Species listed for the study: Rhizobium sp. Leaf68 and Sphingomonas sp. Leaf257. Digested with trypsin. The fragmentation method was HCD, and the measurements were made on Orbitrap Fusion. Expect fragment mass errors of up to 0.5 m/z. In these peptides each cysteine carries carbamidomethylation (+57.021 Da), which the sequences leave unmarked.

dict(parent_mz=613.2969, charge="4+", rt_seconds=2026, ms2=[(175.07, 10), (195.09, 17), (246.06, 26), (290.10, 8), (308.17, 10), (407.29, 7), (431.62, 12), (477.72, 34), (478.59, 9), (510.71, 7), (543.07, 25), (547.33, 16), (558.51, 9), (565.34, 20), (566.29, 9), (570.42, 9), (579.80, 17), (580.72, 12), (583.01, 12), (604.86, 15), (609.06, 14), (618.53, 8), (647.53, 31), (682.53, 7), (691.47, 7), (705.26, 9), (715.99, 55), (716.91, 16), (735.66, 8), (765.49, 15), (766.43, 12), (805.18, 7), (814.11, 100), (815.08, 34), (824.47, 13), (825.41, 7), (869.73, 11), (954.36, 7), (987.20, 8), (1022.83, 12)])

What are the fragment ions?
175.07: y1 +R
246.06: y2 +A
705.26: y6
647.53: y11 2+
715.99: y12 2+ +H
477.72: y12 3+
765.49: y13 2+ +V
814.11: y14 2+ +P
543.07: y14 3+
987.20: y17 2+ +SMQ
1022.83: y18 2+ +A
195.09: b2 +HG
308.17: b3 +I
407.29: b4 +V
565.34: b6 +AS
824.47: b8 +MQ
735.66: b20 3+
290.10: b3-H2O
547.33: b6-H2O
570.42: b11-H2O 2+
583.01: y10 2+ or b16 3+
609.06: precursor-H2O 4+
566.29: b6 isotope
825.41: b8 isotope

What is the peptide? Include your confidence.
- HGIVASMQPVHETSDRQMAEAR (99%)

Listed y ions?
y1, y2, y6, y11, y12, y13, y14, y17 and y18.

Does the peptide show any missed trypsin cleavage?
Yes: after R16 (1 in all).

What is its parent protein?
Metal-dependent hydrolase (NS319_13230, A0A147HUN2, Sphingomonas sanguinis), residues 406 to 427.

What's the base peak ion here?
The peak at m/z 814.11 belongs to y14 2+, i.e. the last 14 residues (PVHETSDRQMAEAR), charge 2+.